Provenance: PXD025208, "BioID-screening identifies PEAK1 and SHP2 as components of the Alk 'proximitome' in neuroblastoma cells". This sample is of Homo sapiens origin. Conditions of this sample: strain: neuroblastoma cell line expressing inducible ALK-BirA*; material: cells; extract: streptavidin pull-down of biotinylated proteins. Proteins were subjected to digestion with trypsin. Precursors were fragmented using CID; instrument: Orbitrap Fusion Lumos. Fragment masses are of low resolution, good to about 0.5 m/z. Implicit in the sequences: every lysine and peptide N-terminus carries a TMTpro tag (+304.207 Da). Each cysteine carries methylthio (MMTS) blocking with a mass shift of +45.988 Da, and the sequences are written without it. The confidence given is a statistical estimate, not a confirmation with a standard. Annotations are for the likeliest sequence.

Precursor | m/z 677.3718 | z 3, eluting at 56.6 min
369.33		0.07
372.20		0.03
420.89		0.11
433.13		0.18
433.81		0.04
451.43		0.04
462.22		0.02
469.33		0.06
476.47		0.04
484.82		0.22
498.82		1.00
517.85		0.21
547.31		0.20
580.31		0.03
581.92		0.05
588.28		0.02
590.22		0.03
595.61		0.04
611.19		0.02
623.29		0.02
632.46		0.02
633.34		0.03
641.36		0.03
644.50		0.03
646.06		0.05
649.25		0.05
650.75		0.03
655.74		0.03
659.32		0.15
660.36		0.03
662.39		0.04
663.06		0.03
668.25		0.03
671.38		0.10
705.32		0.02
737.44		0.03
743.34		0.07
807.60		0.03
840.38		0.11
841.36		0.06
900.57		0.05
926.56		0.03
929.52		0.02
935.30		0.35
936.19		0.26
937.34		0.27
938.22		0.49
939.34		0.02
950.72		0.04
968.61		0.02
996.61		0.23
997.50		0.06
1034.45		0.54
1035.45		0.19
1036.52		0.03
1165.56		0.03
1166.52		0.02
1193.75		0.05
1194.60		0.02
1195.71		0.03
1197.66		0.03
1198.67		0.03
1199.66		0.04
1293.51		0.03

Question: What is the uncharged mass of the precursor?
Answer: 2029.094 Da = 3 × (m/z − 1.00728).

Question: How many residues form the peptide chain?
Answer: It contains 13 residues.

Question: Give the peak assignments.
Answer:
- b3++, 498.82
- y10, 1034.45
- y9, 937.34
- b3, 996.61
- y10++, 517.85
- b4++, 547.31
- y10 isotope, 1035.45
- b2++, 433.13
- y8++, 420.89
- y8, 840.38
- parent-H2O+++, 671.38
- y7, 743.34
- b1++, 369.33
- y9++, 469.33
- b3 isotope, 997.50
- y8 isotope, 841.36
- b6++, 644.50
- y11, 1165.56
- y12, 1293.51
- y7++, 372.20
- b1, 737.44
- a3, 968.61
- y11 isotope, 1166.52

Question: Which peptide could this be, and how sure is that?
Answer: KQMPPPPPCPAGR (prob. 0.99)

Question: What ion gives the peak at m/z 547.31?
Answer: m/z 547.31 corresponds to b4++, i.e. the first 4 residues (KQMP), charge 2+.

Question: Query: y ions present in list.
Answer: y7, y8, y9, y10, y11 and y12.